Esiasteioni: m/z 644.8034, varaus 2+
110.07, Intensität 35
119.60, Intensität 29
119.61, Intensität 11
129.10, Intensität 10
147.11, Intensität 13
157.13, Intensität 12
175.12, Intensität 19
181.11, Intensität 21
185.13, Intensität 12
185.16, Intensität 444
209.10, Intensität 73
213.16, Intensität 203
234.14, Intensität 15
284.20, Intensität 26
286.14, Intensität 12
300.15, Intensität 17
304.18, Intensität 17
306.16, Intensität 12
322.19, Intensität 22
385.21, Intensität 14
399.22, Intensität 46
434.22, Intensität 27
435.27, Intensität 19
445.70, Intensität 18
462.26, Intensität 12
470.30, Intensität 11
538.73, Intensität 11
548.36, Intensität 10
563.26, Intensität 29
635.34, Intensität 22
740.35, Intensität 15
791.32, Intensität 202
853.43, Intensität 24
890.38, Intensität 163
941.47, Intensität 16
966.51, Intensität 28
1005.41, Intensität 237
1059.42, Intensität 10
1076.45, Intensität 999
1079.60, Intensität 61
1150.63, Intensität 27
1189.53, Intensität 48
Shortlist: {"VIADVC[Nethylmaleimide]EQMR": 0.99}
Mods: N-ethylmaleimide on C6; Monoisotopic mass: 1287.5951 Da; Intensity explained: 83%; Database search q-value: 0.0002; Observed mass: 1287.592 Da; Residues whose order the peaks leave open: none
Peak assignments:
IA-28 internal 157.13
y1 175.12
IA internal 185.13
a2 185.16
b2 213.16
b3 284.20
ADV internal 286.14
IAD internal 300.15
y2 306.16
b4 399.22
y3 434.22
y6^2 445.70
y8^2 538.73
y4 563.26
y5 791.32
y6 890.38
y7 1005.41
y8-17 1059.42
y8 1076.45
y9 1189.53
Apparently also in the isolation window: HALIIYDDLSK [z=2] - y1 147.11, b2 209.10, y2 234.14, b3 322.19, b4 435.27, y4 462.26, b5 548.36, y6 740.35, y7 853.43, b8 941.47, y8 966.51, y9 1079.60, y10 1150.63

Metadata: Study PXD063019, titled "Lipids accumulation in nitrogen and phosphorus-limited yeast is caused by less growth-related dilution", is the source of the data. The study's record names Yarrowia lipolytica and Rhodotorula toruloides. Sample conditions: strain: IFO0880; material: cells; method: label-free data-dependent acquisition, Orbitrap Fusion Lumos. Protease for the digest: trypsin. Fragmentation | HCD.